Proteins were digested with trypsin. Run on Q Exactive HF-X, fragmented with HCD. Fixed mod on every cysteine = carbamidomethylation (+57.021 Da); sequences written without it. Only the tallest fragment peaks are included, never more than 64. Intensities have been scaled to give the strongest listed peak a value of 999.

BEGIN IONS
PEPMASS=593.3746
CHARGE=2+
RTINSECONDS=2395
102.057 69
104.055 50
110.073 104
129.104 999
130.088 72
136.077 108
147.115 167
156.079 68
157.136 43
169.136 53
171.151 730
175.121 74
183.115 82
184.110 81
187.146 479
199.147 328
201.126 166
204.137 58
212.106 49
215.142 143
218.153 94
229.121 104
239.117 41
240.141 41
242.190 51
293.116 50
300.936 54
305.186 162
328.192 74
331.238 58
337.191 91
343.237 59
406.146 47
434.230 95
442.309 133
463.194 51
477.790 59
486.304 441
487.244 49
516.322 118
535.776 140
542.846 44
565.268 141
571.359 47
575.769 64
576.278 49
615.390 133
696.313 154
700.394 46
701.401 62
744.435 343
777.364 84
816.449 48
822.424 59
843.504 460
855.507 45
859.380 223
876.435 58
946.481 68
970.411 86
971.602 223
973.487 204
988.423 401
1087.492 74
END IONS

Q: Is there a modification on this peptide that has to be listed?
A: No, there is none to report.

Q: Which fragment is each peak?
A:
immonium E: 102.06
y1-H2O: 129.10
y1-NH3: 130.09
y1: 147.12
a2: 187.15
y2-NH3: 201.13
b2: 215.14
y2: 218.15
int VEV: 328.19
y3: 331.24
b3: 343.24
b4: 442.31
y9-NH3++: 477.79
y9++: 486.30
y5: 516.32
y10++: 542.85
y6: 615.39
y7: 744.44
y8: 843.50
b8: 855.51
y9: 971.60

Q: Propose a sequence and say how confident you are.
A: TLKVEVGQLAK
Estimated probability: 99%

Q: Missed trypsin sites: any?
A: Yes: after K3 (1 in all).